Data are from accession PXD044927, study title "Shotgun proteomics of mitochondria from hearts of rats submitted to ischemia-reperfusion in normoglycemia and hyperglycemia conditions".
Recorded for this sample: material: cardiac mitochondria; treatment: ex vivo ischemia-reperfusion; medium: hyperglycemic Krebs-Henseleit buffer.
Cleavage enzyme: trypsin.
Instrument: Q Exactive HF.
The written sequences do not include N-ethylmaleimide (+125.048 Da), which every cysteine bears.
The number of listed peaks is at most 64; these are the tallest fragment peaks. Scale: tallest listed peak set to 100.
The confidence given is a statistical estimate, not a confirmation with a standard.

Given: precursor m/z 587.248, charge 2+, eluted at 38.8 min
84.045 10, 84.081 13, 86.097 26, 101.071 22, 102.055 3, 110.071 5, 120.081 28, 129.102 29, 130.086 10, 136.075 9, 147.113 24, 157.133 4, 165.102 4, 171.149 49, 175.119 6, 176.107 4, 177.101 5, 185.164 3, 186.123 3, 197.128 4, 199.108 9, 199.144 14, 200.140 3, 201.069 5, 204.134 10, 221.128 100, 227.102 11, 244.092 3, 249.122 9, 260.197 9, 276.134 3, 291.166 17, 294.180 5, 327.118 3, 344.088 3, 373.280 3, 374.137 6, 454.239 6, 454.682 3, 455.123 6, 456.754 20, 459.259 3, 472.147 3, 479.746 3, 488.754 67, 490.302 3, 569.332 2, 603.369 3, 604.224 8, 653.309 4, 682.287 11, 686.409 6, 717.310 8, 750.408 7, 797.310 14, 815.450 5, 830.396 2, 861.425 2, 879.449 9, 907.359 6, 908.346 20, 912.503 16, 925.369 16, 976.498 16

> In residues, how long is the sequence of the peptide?
It has 9 residues.

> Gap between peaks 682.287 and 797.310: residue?
The two peaks differ by 115.023; this matches aspartate (D), residue mass 115.027.

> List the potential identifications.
{"TFQDCYSGK": 0.99}

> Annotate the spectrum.
- 147.113: y1
- 204.134: y2
- 291.166: y3
- 682.287: y5
- 797.310: y6
- 925.369: y7
- 249.122: b2
- 129.102: y1-H2O
- 130.086: y1-NH3
- 186.123: y2-H2O
- 907.359: y7-H2O
- 908.346: y7-NH3
- 221.128: a2
- 472.147: internal-QDC
- 84.045: imm(Q-NH3)
- 84.081: imm(K-NH3)
- 101.071: imm(Q)
- 120.081: imm(F)
- 136.075: imm(Y)
Another precursor seems to contribute: VVPEM[Oxidation]TEILK, charge 2, m/z 587.82; its peaks: b2 199.144, y2 260.197, y3 373.280, y5 603.369, y6 750.408, y7 879.449, y8 976.498